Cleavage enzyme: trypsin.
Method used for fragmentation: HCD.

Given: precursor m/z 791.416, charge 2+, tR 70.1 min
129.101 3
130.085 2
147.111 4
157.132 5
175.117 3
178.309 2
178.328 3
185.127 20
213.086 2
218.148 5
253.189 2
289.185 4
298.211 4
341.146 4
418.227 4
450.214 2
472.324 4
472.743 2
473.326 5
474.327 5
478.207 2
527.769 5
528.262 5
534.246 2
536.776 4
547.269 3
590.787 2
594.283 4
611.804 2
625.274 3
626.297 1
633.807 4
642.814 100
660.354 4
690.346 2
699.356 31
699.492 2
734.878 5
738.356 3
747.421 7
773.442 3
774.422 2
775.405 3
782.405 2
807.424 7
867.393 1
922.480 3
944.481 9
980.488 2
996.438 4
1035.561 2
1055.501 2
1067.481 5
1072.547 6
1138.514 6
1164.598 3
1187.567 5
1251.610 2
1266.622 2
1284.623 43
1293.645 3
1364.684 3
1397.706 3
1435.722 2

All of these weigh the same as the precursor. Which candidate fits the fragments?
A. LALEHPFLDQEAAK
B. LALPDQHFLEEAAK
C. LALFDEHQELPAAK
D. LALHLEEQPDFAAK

Candidate B, LALPDQHFLEEAAK.

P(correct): 99%
Matched peaks: 129.101 (y1-H2O) | 130.085 (y1-NH3) | 147.111 (y1) | 157.132 (a2) | 185.127 (b2) | 213.086 (internal PD) | 218.148 (y2) | 289.185 (y3) | 298.211 (b3) | 341.146 (internal PDQ) | 418.227 (y4) | 472.743 (y8²⁺) | 478.207 (internal PDQH) | 527.769 (y9-H2O²⁺) | 528.262 (y9-NH3²⁺) | 536.776 (y9²⁺) | 547.269 (y5) | 594.283 (y10²⁺) | 625.274 (internal PDQHF) | 633.807 (y11-H2O²⁺) | 642.814 (y11²⁺) | 660.354 (y6) | 690.346 (y12-H2O²⁺) | 699.356 (y12²⁺) | 734.878 (y13²⁺) | 738.356 (internal PDQHFL) | 775.405 (b7) | 782.405 (prec-H2O²⁺) | 807.424 (y7) | 922.480 (b8) | 944.481 (y8) | 1035.561 (b9) | 1055.501 (y9-NH3) | 1072.547 (y9) | 1164.598 (b10) | 1187.567 (y10) | 1266.622 (y11-H2O) | 1284.623 (y11) | 1293.645 (b11) | 1364.684 (b12) | 1397.706 (y12) | 1435.722 (b13)